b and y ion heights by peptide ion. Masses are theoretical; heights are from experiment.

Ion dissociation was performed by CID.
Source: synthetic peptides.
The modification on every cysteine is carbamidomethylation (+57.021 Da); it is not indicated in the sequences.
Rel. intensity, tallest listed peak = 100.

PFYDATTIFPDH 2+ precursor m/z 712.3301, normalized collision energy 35
245.128; 13 [b2+]
271.104; 5 [y2+]
368.156; 42 [y3+]
408.192; 11 [b3+]
451.224; 2 [y8++]
515.225; 100 [y4+]
523.219; 32 [b4+]
590.269; 3 [y10++]
594.256; 21 [b5+]
628.309; 22 [y5+]
663.804; 14 [y11++]
695.304; 19 [b6+]
729.357; 24 [y6+]
796.351; 7 [b7+]
830.404; 33 [y7+]
901.441; 23 [y8+]
909.435; 21 [b8+]
1016.468; 27 [y9+]
1056.504; 21 [b9+]
1179.532; 58 [y10+]
1268.583; 4 [b11+]
1326.600; 6 [y11+]

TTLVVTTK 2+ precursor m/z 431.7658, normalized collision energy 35
147.113; 1 [y1+]
203.103; 30 [b2+]
248.160; 2 [y2+]
316.187; 4 [b3+]
330.718; 6 [y6++]
349.208; 6 [y3+]
381.242; 2 [y7++]
415.255; 8 [b4+]
448.277; 16 [y4+]
514.324; 3 [b5+]
547.345; 30 [y5+]
660.429; 100 [y6+]
761.477; 3 [y7+]

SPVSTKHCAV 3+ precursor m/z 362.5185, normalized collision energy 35
118.086; 3 [y1+]
185.092; 13 [b2+]
284.160; 4 [b3+]
349.154; 3 [y3+]
401.697; 22 [y7++]
449.216; 3 [b8++]
451.232; 100 [y8++]
484.735; 24 [b9++]
486.213; 3 [y4+]
499.758; 79 [y9++]

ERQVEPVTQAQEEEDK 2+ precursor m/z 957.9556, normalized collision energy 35
391.182; 7 [y3+]
414.210; 4 [b3+]
513.278; 13 [b4+]
520.225; 13 [y4+]
642.321; 78 [b5+]
649.268; 13 [y5+]
777.326; 9 [y6+]
838.442; 48 [b7+]
848.363; 35 [y7+]
884.903; 15 [b15++]
893.434; 65 [y15++]
939.489; 48 [b8+]
976.422; 11 [y8+]
1067.548; 37 [b9+]
1077.469; 52 [y9+]
1138.585; 28 [b10+]
1176.538; 2 [y10+]
1266.644; 30 [b11+]
1273.591; 100 [y11+]
1395.686; 30 [b12+]
1402.633; 13 [y12+]
1501.702; 4 [y13+]
1524.729; 17 [b13+]
1653.771; 24 [b14+]
1768.798; 17 [b15+]

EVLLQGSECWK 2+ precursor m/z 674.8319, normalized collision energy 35
229.118; 7 [b2+]
333.192; 4 [y2+]
342.202; 14 [b3+]
355.152; 5 [y5++]
447.692; 4 [y7++]
455.286; 11 [b4+]
493.223; 12 [y3+]
504.234; 13 [y8++]
560.776; 27 [y9++]
583.345; 16 [b5+]
610.311; 2 [y10++]
622.265; 15 [y4+]
640.366; 5 [b6+]
709.297; 15 [y5+]
727.398; 2 [b7+]
766.319; 100 [y6+]
856.441; 3 [b8+]
894.377; 58 [y7+]
1007.461; 25 [y8+]
1016.472; 3 [b9+]
1120.546; 12 [y9+]
1202.551; 7 [b10+]

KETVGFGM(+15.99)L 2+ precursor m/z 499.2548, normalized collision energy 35
229.634; 1 [b4++]
258.145; 16 [b2+]
279.137; 13 [y2+]
336.159; 57 [y3+]
359.193; 19 [b3+]
360.190; 7 [b7++]
433.707; 91 [b8++]
458.261; 75 [b4+]
483.227; 18 [y4+]
515.282; 11 [b5+]
540.249; 70 [y5+]
639.317; 30 [y6+]
662.351; 100 [b6+]
719.372; 25 [b7+]
740.365; 31 [y7+]
866.408; 49 [b8+]
869.407; 17 [y8+]

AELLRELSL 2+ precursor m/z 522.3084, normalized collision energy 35
201.087; 21 [b2+]
219.134; 44 [y2+]
314.171; 13 [b3+]
332.218; 3 [y3+]
413.245; 8 [b7++]
422.269; 24 [y7++]
427.255; 6 [b4+]
456.761; 100 [b8++]
461.261; 5 [y4+]
486.790; 2 [y8++]
583.356; 10 [b5+]
617.362; 20 [y5+]
712.399; 10 [b6+]
730.446; 20 [y6+]
825.483; 92 [b7+]
843.530; 29 [y7+]
912.515; 28 [b8+]

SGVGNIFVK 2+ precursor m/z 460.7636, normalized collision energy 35
145.061; 3 [b2+]
147.113; 7 [y1+]
244.129; 21 [b3+]
246.181; 6 [y2+]
301.151; 3 [b4+]
388.737; 39 [y7++]
393.250; 11 [y3+]
415.194; 2 [b5+]
417.248; 4 [y8++]
506.334; 5 [y4+]
528.278; 3 [b6+]
620.377; 10 [y5+]
675.346; 2 [b7+]
677.398; 100 [y6+]
774.414; 14 [b8+]
776.466; 13 [y7+]
833.488; 2 [y8+]